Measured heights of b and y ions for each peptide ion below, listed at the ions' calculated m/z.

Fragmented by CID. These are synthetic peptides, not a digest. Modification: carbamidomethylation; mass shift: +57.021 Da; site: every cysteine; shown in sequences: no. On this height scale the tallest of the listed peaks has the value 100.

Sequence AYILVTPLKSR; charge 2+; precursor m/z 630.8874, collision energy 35
[235.108,18] = b2
[262.151,2] = y2
[300.695,1] = y5^2+
[348.192,81] = b3
[351.219,3] = y6^2+
[390.246,2] = y3
[400.753,3] = y7^2+
[457.295,23] = y8^2+
[461.276,19] = b4
[503.330,2] = y4
[513.837,39] = y9^2+
[543.832,4] = b10^2+
[560.344,10] = b5
[595.369,6] = y10^2+
[600.383,46] = y5
[661.392,4] = b6
[701.430,82] = y6
[800.499,58] = y7
[913.583,100] = y8
[1026.667,7] = y9
[1086.656,1] = b10

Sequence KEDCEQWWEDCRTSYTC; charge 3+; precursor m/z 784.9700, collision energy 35
[280.096,10] = y2
[373.172,2] = b3
[394.174,1] = y6^2+
[443.159,5] = y3
[474.189,2] = y7^2+
[488.695,1] = b7^2+
[530.192,3] = y4
[531.703,1] = y8^2+
[581.735,3] = b8^2+
[596.224,3] = y9^2+
[631.239,5] = y5
[646.256,6] = b9^2+
[662.245,4] = b5
[689.264,13] = y10^2+
[703.770,4] = b10^2+
[790.304,2] = b6
[846.333,2] = y12^2+
[861.835,16] = b12^2+
[912.359,17] = b13^2+
[947.371,1] = y7
[955.875,33] = b14^2+
[976.383,6] = b7
[990.869,3] = y14^2+
[1037.407,100] = b15^2+
[1048.383,1] = y15^2+
[1062.398,6] = y8
[1087.931,82] = b16^2+
[1112.904,3] = y16^2+
[1162.462,3] = b8
[1191.441,4] = y9
[1291.505,2] = b9
[1406.532,2] = b10

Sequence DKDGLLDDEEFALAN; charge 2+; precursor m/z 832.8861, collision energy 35
[317.182,3] = y3
[388.219,3] = y4
[501.225,1] = b9^2+
[529.262,5] = b5
[535.287,4] = y5
[565.746,1] = b10^2+
[639.280,2] = b11^2+
[642.346,11] = b6
[664.330,3] = y6
[674.799,16] = b12^2+
[731.341,47] = b13^2+
[757.373,33] = b7
[766.859,100] = b14^2+
[775.373,3] = y14^2+
[793.373,5] = y7
[872.400,5] = b8
[908.400,17] = y8
[1001.442,4] = b9
[1023.427,4] = y9
[1130.485,9] = b10
[1136.511,5] = y10
[1277.553,12] = b11
[1306.616,1] = y12
[1348.590,35] = b12
[1421.643,3] = y13
[1461.674,21] = b13
[1532.712,2] = b14